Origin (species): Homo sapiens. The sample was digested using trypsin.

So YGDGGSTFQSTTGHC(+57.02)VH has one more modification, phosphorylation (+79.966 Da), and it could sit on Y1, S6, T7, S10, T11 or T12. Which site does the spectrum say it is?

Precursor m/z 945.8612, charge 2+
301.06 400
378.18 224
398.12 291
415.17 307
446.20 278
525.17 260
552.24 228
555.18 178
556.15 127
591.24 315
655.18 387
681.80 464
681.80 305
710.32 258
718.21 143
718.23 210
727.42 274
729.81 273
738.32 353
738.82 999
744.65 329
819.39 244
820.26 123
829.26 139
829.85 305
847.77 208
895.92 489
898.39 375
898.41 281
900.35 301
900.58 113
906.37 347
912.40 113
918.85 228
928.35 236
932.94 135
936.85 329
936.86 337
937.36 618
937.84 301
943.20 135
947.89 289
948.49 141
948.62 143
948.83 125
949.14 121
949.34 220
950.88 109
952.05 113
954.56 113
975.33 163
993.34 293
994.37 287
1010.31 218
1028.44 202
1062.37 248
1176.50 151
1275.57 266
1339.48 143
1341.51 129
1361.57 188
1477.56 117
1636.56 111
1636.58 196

For b2 at 301.06, y14(2+) at 738.32 and y12 at 1361.57, Y1 gives a match and placement on S6 gives none. The modification must be on Y1, not on T7, to fit b2 at 301.06, y14(2+) at 738.32 and y12 at 1361.57. A modification at Y1 accounts for b2 at 301.06, y14(2+) at 738.32 and y8 at 898.39, whereas one at S10 does not. The site turns out to be Y1: Y(+79.97)GDGGSTFQSTTGHC(+57.02)VH.

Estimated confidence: 0.98
Assignments:
  301.06 b2
  415.17 y3
  552.24 y4
  718.21 b7
  729.81 y14-17(2+)
  738.32 y14(2+)
  898.39 y8
  936.85 precursor-18(2+)
  937.36 precursor-17(2+)
  975.33 b9-18
  993.34 b9
  1062.37 b10-18
  1339.48 b13
  1361.57 y12
  1636.58 b15